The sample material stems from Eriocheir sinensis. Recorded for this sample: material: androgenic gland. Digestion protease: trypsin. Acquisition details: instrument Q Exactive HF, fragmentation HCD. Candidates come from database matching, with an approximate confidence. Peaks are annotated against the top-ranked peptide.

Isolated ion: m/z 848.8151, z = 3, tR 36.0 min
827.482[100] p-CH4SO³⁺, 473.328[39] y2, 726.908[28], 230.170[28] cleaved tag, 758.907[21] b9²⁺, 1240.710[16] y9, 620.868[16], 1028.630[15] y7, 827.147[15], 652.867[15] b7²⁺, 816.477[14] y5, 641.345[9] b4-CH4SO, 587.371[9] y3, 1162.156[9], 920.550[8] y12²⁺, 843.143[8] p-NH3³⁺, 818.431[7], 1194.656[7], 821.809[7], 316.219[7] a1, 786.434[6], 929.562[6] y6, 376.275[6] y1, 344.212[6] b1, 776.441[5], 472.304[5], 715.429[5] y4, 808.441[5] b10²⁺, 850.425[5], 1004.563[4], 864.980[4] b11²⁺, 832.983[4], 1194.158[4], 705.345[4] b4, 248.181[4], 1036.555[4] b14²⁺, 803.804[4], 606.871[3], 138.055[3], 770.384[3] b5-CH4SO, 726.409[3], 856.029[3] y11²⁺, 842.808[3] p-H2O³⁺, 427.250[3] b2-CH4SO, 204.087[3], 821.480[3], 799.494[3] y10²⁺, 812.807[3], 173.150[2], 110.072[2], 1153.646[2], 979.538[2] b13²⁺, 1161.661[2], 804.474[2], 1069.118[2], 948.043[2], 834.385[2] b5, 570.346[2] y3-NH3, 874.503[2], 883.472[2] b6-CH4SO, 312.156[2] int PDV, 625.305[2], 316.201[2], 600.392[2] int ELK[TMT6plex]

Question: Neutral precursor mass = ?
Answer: Subtract 1.00728 from the m/z and multiply the result by 3: 2543.423 Da.

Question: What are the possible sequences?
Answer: [TMT6plex]-NM[Oxidation]VDELK[TMT6plex]PDVITQNPK[TMT6plex]
Probability correct: 0.99

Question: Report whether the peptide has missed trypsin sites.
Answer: No site was missed.

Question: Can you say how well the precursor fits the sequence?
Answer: m/z calculated: 848.8152. Resulting error: -0.1 ppm.

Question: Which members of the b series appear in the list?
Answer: b1, b4, b5, b7, b9, b10, b11, b13 and b14.